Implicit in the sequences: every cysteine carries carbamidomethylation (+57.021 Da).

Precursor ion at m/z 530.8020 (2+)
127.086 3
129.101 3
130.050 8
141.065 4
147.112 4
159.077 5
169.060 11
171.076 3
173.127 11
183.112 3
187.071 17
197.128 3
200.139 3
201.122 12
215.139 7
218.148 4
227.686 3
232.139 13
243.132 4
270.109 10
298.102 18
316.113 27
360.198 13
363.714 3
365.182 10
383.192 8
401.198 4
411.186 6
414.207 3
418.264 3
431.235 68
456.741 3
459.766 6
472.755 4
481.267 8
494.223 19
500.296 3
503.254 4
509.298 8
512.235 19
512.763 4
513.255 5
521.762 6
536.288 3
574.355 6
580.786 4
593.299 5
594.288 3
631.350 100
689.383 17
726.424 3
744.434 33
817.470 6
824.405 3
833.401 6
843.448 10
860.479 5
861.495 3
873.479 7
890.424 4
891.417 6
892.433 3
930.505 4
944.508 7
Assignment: VTK(+43.01)DGVTVAK - 90%
Mods: carbamylation on K3; Elemental formula: C45H81N13O16; Calculated mass: 1059.5924 Da; Intensity explained: 16%; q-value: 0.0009; Protein: 60 kDa heat shock protein, mitochondrial (HSPD1, P10809)
Interpreted peaks: y7 = 689.383 | b2 = 201.122 | a2 = 173.127 | b8 = 843.448 | y9^2 = 481.267 | y9-NH3 = 944.508 | y6 = 574.355 | y8 = 860.479 | y9-NH3^2 = 472.755 | y1 = 147.112 | y2 = 218.148 | y4 = 418.264 | b2-H2O = 183.112 | y2-H2O = 200.139 | y1-H2O = 129.101

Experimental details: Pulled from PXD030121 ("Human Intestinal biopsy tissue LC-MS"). The biological material was derived from Homo sapiens. Experimental condition: material: colon biopsy tissue; clinical group: severe ulcerative colitis; treatment: none (no infliximab history). The peptides result from digestion with trypsin. Note that the data were acquired on Orbitrap Exploris 480 with HCD fragmentation.